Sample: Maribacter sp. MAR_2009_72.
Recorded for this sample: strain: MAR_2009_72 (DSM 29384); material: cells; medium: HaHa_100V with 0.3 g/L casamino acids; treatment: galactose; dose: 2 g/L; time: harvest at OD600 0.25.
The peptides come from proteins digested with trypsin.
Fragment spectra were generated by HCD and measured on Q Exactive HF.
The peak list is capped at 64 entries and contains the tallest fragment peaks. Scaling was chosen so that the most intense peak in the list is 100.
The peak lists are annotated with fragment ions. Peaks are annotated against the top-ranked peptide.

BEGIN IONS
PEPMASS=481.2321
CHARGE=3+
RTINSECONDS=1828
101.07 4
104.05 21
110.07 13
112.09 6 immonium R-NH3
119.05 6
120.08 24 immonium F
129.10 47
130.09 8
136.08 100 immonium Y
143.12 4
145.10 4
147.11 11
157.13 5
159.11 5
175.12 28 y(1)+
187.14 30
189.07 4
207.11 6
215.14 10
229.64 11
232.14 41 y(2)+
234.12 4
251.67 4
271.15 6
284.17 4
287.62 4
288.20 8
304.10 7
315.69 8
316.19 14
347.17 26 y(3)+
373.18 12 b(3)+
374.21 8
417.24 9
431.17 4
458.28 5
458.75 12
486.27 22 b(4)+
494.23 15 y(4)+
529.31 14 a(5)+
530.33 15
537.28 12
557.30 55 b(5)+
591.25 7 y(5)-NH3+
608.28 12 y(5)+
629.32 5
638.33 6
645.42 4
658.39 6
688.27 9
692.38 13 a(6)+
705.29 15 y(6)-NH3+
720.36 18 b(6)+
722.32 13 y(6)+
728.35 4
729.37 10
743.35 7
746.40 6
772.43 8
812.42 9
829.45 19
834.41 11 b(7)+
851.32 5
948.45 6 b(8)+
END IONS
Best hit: SREIAYNNFDGR, high
Modified residues: none | Theoretical neutral mass: 1440.6746 Da | Error: -0.1 ppm | Matched intensity: 51% | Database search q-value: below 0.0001 | Neutral mass: 1440.674 Da | Order taken from the database: S1-E3